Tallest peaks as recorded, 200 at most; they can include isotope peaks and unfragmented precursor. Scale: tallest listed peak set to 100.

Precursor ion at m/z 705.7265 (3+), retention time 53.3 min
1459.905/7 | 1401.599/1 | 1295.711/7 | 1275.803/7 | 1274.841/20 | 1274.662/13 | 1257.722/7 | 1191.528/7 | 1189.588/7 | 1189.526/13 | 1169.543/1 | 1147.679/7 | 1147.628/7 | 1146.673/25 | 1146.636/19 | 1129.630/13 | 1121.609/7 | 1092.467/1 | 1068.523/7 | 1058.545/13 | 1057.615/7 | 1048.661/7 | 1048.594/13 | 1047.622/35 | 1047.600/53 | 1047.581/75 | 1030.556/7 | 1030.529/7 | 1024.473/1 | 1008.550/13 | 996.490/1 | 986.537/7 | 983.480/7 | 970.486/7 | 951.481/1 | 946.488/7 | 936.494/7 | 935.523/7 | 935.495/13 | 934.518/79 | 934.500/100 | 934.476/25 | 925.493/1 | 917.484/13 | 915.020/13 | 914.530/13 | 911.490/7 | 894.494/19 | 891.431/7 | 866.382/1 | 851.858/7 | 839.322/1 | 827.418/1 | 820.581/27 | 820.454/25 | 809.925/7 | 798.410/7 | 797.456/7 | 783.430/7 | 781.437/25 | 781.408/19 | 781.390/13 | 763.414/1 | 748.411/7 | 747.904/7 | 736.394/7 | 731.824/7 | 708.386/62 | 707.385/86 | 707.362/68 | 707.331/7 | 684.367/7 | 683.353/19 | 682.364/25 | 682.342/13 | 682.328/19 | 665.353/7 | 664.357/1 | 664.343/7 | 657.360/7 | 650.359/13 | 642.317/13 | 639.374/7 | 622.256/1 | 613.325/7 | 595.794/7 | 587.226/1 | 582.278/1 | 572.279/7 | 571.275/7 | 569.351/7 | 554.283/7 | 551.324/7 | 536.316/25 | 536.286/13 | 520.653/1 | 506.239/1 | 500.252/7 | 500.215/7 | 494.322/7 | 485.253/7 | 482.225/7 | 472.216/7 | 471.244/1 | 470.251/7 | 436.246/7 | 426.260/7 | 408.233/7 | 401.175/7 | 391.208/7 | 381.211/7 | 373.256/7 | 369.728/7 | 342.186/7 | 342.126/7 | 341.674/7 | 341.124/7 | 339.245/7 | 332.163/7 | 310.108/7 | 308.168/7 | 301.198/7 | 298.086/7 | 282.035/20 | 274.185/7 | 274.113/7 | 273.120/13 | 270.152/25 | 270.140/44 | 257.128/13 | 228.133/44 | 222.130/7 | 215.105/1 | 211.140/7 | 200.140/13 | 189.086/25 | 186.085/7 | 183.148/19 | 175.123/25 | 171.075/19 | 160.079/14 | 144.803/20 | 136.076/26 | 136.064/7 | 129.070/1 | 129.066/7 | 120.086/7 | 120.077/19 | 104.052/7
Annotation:
175.123,y1
274.185,y2
373.256,y3
536.316,y4
650.359,y5
707.385,y6
820.454,y7
934.518,y8
1047.600,y9
1146.673,y10
914.530,y17^2
189.086,b2
569.351,b6
1295.711,b13
917.484,y8-NH3
1030.556,y9-NH3
1129.630,y10-NH3
1257.722,y11-NH3
171.075,b2-H2O
270.140,b3-H2O
551.324,b6-H2O
951.481,b10-H2O
273.120,internal SGQ
401.175,internal SGQQ
136.076,imm Y
708.386,y6 iso1
915.020,y17^2 iso1
935.523,y8 iso1
1048.594,y9 iso1
1147.679,y10 iso1
First choice: TSVPIASGQQVLNIGNYVVR, probability 0.99
PTMs: none
Theoretical neutral mass: 2114.1484 Da
Error: +4.4 ppm
Explained intensity: 34%
Measured neutral mass: 2114.158 Da
Specificity: one end was not made by the enzyme
Stretches of unproven order: T1-S2, P4-A6, S7-Q10

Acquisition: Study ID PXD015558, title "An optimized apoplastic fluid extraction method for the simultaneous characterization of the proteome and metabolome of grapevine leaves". The sample is from Vitis vinifera. The sample: material: leaf apoplastic fluid; extract: apoplastic proteins, methanol/ammonium acetate precipitated, in-gel trypsin digest. The proteins were cleaved with trypsin. Spectra from TripleTOF 6600.